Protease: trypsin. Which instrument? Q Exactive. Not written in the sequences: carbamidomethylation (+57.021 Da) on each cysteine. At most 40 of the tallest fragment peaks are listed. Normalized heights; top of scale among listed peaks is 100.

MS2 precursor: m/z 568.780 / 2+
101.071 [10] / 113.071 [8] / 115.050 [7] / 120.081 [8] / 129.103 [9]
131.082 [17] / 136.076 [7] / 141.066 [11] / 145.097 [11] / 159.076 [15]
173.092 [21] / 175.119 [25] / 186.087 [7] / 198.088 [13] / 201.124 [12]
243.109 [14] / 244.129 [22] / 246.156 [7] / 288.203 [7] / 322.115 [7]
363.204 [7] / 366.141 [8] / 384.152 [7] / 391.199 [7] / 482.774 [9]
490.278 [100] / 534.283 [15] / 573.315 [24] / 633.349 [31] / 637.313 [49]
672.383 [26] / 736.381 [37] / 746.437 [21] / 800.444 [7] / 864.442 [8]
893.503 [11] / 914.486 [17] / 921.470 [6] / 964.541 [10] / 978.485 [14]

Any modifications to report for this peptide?
Yes: oxidation on M7.

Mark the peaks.
175.119: y1 +R, 246.156: y2 +A, 490.278: y4 +PF, 637.313: y5 +M[Oxidation], 736.381: y6 +V, 864.442: y7 +Q, 921.470: y8 +G, 978.485: y9 +G, 159.076: b2 +GT, 573.315: y5-CH4SO, 672.383: y6-CH4SO, 800.444: y7-CH4SO, 914.486: y9-CH4SO, 141.066: b2-H2O, 198.088: b3-H2O, 384.152: b5-NH3, 131.082: a2, 115.050: internal-GG, 186.087: internal-GQ, 243.109: internal-GGQ, 101.071: immonium Q, 120.081: immonium F

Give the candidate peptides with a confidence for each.
GTGGQVM[Oxidation]PFAR
Confidence: secure, 99%
Alternative assignments: none